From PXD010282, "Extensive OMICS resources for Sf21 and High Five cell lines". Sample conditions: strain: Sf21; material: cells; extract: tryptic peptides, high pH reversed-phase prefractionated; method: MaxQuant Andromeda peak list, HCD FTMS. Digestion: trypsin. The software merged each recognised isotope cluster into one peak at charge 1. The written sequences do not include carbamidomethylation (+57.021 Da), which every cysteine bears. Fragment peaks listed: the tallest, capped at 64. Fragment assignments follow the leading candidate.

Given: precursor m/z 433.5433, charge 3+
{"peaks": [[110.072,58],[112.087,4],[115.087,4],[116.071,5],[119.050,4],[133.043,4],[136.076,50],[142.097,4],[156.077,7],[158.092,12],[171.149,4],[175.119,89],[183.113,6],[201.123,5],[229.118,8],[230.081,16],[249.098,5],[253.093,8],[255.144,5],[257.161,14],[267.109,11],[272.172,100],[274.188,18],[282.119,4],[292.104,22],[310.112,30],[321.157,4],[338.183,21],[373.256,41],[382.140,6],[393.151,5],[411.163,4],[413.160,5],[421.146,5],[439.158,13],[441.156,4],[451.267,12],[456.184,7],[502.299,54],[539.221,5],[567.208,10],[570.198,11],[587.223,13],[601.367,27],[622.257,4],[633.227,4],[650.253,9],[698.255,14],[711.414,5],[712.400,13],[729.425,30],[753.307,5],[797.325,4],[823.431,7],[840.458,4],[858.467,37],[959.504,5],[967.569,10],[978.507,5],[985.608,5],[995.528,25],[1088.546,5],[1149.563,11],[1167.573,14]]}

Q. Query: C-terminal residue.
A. Residue: arginine (R).

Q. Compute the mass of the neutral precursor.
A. The value is 1297.608 Da, the product of (m/z − 1.00728) and 3.

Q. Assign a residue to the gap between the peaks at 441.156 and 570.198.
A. With a residue mass of 129.043, glutamate (E) matches the gap of 129.042.

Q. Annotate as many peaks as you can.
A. immonium H (110.072), immonium R-NH3 (112.087), y1-NH3 (158.092), y1 (175.119), internal VE-CO (201.123), internal VE (229.118), internal HE-H2O (249.098), internal DH (253.093), y2-NH3 (257.161), internal HE (267.109), y2 (274.188), internal GDH (310.112), y3 (373.256), a4 (413.160), internal GDHE (439.158), b4 (441.156), y4 (502.299), b5 (570.198), y5 (601.367), b6 (698.255), y6-H2O (711.414), y6-NH3 (712.400), y6 (729.425), b7 (797.325), y7-H2O (840.458), y7 (858.467), y8-NH3 (978.507), y8 (995.528), y10-H2O (1149.563), y10 (1167.573)

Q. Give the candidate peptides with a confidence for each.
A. MGDHEQVEVVR
Confidence in the match: near certain

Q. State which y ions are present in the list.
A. y1, y2, y3, y4, y5, y6, y7, y8 and y10.

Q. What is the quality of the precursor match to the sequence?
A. The deviation from the calculated m/z of 433.5434 is -0.3 ppm.

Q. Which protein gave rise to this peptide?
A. rRNA biogenesis protein RRP5 (LOC118275397, A0A9R0EQE5, Spodoptera frugiperda), residues 1226 to 1236; the same sequence is also encoded elsewhere (other genes: 1).